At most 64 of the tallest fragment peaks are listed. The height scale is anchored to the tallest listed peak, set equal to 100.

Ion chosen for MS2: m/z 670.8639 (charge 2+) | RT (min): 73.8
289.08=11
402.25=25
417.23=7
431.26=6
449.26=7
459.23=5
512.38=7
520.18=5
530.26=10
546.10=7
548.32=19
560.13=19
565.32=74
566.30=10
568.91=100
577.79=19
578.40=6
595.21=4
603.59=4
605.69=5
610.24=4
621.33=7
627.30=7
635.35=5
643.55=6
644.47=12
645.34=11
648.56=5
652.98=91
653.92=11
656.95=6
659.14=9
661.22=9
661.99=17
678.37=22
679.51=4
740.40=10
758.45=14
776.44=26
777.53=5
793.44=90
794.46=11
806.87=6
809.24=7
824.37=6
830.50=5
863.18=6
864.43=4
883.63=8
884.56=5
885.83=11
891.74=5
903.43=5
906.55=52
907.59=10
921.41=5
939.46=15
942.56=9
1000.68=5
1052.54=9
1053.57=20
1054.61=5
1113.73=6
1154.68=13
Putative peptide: VSTFLDIYINR
Reliability: 99%
Modifications: none | Molecular formula: C62H97N15O18 | Calculated monoisotopic mass: 1339.7136 Da | Intensity explained: 64% | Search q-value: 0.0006 | Protein: Formate acetyltransferase (SAMN02745229_02783, A0A1M5ZWD1) | Location: 282-292 | Measured neutral mass: 1339.713 Da
Fragment matches: y2+ (289.08), y3+ (402.25), b4-H2O+ (417.23), b5-H2O+ (530.26), b5+ (548.32), y4+ (565.32), y4+ isotope (566.30), y9-H2O++ (568.91), y9++ (577.79), y10++ (621.33), a6+ (635.35), p-H2O++ (661.99), y5+ (678.37), y5+ isotope (679.51), b7-H2O+ (758.45), b7+ (776.44), b7+ isotope (777.53), y6+ (793.44), y6+ isotope (794.46), y7+ (906.55), y7+ isotope (907.59), b8-H2O+ (921.41), b8+ (939.46), b9+ (1052.54), y8+ (1053.57), y8+ isotope (1054.61), y9+ (1154.68)

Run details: The sample: medium: YCFA medium. Proteolysis: trypsin. The fragmentation method was CID. MS2 resolution: low (0.5 m/z tolerance).